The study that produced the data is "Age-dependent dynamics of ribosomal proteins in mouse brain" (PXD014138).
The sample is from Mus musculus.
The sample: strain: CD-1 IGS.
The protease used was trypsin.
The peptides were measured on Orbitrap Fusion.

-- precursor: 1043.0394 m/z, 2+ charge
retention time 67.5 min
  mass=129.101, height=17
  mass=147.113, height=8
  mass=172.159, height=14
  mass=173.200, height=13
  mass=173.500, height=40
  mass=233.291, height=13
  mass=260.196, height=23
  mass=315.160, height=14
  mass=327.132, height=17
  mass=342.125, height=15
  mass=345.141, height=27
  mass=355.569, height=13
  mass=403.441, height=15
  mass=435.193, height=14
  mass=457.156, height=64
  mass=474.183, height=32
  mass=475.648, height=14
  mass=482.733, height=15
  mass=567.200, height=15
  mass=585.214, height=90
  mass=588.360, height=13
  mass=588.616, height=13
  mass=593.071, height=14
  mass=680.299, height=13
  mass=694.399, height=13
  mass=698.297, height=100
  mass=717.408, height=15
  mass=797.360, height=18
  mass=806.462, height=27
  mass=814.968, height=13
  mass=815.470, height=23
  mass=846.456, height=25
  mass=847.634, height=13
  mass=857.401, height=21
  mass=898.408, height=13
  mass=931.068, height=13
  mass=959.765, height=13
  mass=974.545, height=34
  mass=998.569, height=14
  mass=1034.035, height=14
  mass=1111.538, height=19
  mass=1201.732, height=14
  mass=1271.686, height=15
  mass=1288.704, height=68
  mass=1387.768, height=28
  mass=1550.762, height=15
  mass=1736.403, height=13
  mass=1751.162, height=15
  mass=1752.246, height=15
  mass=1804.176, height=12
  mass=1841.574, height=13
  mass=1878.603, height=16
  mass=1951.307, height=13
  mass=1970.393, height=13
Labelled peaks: 147.113 (y1), 260.196 (y2), 588.360 (y5), 717.408 (y6), 846.456 (y7), 974.545 (y8), 1288.704 (y11), 1387.768 (y12), 694.399 (y12^2+), 814.968 (y14^2+), 342.125 (b3), 457.156 (b4), 585.214 (b5), 698.297 (b6), 797.360 (b7), 1111.538 (b10), 129.101 (y1-18), 1271.686 (y11-17), 806.462 (y14-17^2+), 567.200 (b5-18), 680.299 (b6-18), 1034.035 (precursor-18^2+), 345.141 (internal-TDQ), 474.183 (internal-ETDQ), 815.470 (y14^2+ isotope)
Candidate: [Gln->pyro-Glu]-QETDQLVSNLKEENTLLK, confident, 99%
Formula: C89H149N23O34
Calculated monoisotopic mass: 2084.0637 Da
Error: +0.2 ppm
Matched intensity: 63%
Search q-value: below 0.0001
Protein: Unconventional myosin-Va (Myo5a, Q99104)
Location: 1018-1035
Species: Mus musculus
Precursor neutral mass: 2084.064 Da